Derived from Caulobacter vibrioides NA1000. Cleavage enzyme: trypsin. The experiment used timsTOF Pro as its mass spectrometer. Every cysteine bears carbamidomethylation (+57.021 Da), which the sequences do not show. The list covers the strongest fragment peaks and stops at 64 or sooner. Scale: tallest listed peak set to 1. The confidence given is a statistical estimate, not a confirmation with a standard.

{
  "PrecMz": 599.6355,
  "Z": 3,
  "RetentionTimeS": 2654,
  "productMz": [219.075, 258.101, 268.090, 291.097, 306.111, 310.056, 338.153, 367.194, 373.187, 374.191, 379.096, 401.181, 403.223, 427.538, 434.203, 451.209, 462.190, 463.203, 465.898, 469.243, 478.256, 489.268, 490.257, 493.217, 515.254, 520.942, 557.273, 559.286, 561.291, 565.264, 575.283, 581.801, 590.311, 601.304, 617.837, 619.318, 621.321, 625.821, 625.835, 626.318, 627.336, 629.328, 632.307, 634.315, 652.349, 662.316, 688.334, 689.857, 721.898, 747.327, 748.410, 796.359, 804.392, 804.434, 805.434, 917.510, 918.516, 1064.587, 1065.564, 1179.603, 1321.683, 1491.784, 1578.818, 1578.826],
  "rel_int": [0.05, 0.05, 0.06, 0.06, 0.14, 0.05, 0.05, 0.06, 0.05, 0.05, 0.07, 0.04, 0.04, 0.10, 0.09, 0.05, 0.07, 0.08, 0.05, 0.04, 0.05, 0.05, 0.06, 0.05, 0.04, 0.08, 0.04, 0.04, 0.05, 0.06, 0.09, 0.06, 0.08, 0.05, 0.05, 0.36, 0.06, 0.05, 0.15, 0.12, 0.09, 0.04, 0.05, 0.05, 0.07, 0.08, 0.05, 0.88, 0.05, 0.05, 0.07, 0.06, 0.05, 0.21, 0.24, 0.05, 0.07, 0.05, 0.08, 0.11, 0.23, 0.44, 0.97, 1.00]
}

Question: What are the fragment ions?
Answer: y5 at 619.32; y7 at 804.43; y8 at 917.51; y9 at 1064.59; y10 at 1179.60; y10^2 at 590.31; y11^2 at 625.84; y12 at 1321.68; y13^2 at 689.86; y14 at 1491.78; y15 at 1578.83; b3 at 306.11; y5-18 at 601.30; y10-17^2 at 581.80; y12-18^2 at 652.35; b4-18 at 401.18

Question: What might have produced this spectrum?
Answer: SMSLGAADFIGKPFEAR (secure)

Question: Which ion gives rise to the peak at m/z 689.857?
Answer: m/z 689.857, ion y13^2, the last 13 residues (GAADFIGKPFEAR), charge 2+.

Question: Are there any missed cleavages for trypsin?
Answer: None.